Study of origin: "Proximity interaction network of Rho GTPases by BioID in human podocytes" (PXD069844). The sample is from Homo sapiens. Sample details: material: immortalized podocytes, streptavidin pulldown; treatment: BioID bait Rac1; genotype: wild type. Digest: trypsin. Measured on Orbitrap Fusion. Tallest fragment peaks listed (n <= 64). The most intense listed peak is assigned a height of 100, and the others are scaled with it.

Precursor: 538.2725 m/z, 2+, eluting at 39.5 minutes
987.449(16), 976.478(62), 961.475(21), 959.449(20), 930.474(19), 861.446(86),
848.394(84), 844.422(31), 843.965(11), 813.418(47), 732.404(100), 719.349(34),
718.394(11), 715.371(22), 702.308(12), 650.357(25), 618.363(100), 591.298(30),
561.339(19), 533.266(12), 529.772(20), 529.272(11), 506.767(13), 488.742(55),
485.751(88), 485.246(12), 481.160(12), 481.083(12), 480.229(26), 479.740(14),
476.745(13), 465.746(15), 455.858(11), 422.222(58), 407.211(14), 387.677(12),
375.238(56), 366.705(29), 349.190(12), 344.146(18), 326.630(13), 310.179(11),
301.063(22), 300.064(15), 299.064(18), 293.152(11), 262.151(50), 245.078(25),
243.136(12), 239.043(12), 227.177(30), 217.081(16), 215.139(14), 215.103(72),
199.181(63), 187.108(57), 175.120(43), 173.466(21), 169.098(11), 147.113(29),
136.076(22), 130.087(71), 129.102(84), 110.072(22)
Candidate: VDENGK(+58.01)ISR
Probability: 0.75
Alternative assignments: none of these (0.25)
Fragment ions: 175.120 [y_1]; 187.108 [a_2]; 215.103 [b_2]; 217.081 [internal DE-CO]; 245.078 [internal DE]; 262.151 [y_2]; 344.146 [b_3]; 366.705 [y_6^2]; 375.238 [y_3]; 422.222 [y_7-H2O^2]; 479.740 [y_8-H2O^2]; 480.229 [y_8-NH3^2]; 488.742 [y_8^2]; 529.272 [prec-H2O^2]; 561.339 [y_4]; 618.363 [y_5]; 715.371 [y_6-NH3]; 732.404 [y_6]; 844.422 [y_7-NH3]; 861.446 [y_7]; 959.449 [y_8-NH3]; 976.478 [y_8]